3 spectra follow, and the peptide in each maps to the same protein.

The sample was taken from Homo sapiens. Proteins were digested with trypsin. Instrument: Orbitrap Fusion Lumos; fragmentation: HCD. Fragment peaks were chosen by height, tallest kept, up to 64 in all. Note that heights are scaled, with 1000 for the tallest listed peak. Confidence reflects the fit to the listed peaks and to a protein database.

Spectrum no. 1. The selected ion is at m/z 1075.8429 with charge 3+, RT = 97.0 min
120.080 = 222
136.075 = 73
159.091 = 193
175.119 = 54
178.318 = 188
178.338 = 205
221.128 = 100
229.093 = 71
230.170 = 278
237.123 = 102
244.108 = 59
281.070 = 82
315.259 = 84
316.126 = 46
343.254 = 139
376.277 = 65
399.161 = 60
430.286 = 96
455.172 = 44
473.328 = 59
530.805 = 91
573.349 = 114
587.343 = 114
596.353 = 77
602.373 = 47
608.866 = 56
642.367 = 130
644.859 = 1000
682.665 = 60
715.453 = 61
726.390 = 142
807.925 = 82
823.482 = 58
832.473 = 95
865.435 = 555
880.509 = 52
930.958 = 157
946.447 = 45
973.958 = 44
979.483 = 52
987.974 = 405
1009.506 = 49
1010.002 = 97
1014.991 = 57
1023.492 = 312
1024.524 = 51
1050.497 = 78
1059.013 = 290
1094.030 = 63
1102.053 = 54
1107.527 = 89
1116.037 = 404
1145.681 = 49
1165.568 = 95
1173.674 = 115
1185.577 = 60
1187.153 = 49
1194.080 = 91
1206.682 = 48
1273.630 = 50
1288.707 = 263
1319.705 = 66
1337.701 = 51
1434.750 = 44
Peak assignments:
  237.123 y2 +FA
  343.254 b1 +[TMT6plex]-I
  430.286 b2 +S
  642.367 b4 +PD
  530.805 b7++ +RVY
  1173.674 b8 +I
  587.343 b8++
  1288.707 b9 +N[Deamidated]
  644.859 b9++
  726.390 b10++ +Y
  807.925 b11++ +Y
  865.435 b12++ +D
  930.958 b13++ +M
  987.974 b14++ +N
  1023.492 b15++ +A
  1059.013 b16++ +A
  1116.037 b17++ +N
  1165.568 b18++ +V
  1194.080 b19++ +G
  880.509 b6-NH3
  1434.750 b10-NH3
  1014.991 b15-NH3++
  1050.497 b16-NH3++
  1107.527 b17-NH3++
  1185.577 b19-NH3++
  315.259 a1
  1145.681 a8
  229.093 internal-NN
  244.108 internal-GW
  316.126 internal-NNS
  120.080 F immonium
  136.075 Y immonium
  159.091 W immonium
  230.170 intact tag
Proposed peptide: [TMT6plex]-ISPDRVYIN[Deamidated]YYDMNAANVGWNNSTFA (0.99)

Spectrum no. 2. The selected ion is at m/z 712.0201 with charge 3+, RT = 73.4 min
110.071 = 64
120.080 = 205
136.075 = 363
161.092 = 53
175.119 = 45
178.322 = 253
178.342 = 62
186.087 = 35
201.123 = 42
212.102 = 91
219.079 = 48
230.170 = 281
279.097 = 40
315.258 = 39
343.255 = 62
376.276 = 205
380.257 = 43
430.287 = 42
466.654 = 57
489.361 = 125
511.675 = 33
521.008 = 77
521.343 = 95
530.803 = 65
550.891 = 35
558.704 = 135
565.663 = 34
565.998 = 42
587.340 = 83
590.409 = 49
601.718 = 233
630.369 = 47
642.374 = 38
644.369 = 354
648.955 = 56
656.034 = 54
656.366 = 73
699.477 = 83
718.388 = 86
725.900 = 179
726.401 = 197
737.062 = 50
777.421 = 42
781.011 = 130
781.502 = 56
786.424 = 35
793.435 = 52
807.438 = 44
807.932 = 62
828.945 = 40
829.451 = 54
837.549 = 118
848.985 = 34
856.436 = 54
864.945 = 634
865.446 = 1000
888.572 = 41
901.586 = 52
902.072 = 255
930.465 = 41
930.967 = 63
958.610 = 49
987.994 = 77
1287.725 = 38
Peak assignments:
  161.092 y2 +AA
  343.255 b1 +[TMT6plex]-I
  430.287 b2 +S
  642.374 b4 +PD
  530.803 b7++ +RVY
  587.340 b8++ +I
  1287.725 b9 +N
  644.369 b9++
  725.900 b10++ +Y
  807.438 b11++ +Y
  864.945 b12++ +D
  930.465 b13++ +M
  856.436 b12-NH3++
  315.258 a1
  136.075 Y immonium
  230.170 intact tag
  726.401 b10++ 13C
  865.446 b12++ 13C
  930.967 b13++ 13C
Proposed peptide: [TMT6plex]-ISPDRVYINYYDMNAA (0.99)

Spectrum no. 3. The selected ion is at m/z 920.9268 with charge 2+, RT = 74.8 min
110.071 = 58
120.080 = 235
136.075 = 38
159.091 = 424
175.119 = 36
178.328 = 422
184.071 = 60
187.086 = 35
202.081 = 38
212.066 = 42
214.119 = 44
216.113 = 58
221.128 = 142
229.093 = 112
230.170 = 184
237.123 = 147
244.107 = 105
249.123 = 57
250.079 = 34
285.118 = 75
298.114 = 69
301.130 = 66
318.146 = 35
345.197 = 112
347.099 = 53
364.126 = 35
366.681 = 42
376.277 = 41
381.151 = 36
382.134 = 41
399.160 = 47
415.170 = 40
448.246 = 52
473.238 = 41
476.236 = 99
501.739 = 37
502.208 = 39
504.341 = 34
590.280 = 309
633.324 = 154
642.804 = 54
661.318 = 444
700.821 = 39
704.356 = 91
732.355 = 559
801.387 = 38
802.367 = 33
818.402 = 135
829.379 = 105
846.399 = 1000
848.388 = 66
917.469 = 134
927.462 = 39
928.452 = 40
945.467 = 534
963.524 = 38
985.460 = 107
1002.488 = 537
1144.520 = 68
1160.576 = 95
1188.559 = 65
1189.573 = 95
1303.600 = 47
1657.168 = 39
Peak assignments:
  237.123 y2 +FA
  345.197 b1 +[TMT6plex]-D
  476.236 b2 +M
  590.280 b3 +N
  661.318 b4 +A
  732.355 b5 +A
  846.399 b6 +N
  945.467 b7 +V
  1002.488 b8 +G
  1188.559 b9 +W
  829.379 b6-NH3
  927.462 b7-H2O
  985.460 b8-NH3
  448.246 a2
  633.324 a4
  704.356 a5
  818.402 a6
  917.469 a7
  1160.576 a9
  184.071 internal-NS-H2O
  202.081 internal-NS
  214.119 internal-NV
  216.113 internal-GW-CO
  221.128 internal-TF-CO
  229.093 internal-NN
  244.107 internal-GW
  249.123 internal-TF
  301.130 internal-WN
  415.170 internal-WNN
  502.208 internal-WNNS
  120.080 F immonium
  159.091 W immonium
  230.170 intact tag
Proposed peptide: [TMT6plex]-DMNAANVGWNNSTFA (0.99)

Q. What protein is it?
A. Macrophage migration inhibitory factor (MIF, P14174).

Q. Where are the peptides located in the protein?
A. ISPDRVYINYYDMNAA (90-105), ISPDRVYINYYDMNAANVGWNNSTFA (90-115), DMNAANVGWNNSTFA (101-115).

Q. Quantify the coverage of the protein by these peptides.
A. 23% of the sequence (26 out of 115 residues).